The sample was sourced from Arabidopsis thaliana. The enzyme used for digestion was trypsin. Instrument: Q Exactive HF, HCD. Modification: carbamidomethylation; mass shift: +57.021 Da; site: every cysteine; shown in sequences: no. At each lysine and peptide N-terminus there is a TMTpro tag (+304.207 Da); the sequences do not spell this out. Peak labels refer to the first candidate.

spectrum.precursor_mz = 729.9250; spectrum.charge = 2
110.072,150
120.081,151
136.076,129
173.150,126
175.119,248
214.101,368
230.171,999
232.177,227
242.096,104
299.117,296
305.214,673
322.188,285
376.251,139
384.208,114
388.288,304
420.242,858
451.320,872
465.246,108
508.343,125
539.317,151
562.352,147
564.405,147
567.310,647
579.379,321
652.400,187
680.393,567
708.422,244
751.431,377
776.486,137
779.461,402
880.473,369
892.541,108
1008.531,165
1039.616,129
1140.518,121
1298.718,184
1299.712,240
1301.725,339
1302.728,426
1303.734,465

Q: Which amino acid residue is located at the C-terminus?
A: K = lysine.

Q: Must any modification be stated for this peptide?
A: No, there is none to report.

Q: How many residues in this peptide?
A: 7 residues long.

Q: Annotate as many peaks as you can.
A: 451.32: y1 | 579.38: y2 | 708.42: y3 | 779.46: y4 | 892.54: y5 | 1039.62: y6 | 420.24: b1 | 567.31: b2 | 680.39: b3 | 751.43: b4 | 880.47: b5 | 1008.53: b6 | 562.35: y2-NH3 | 539.32: a2 | 652.40: a3 | 120.08: Imm-F | 305.21: tag ion

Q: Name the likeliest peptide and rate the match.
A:
  DFIAEQK 99%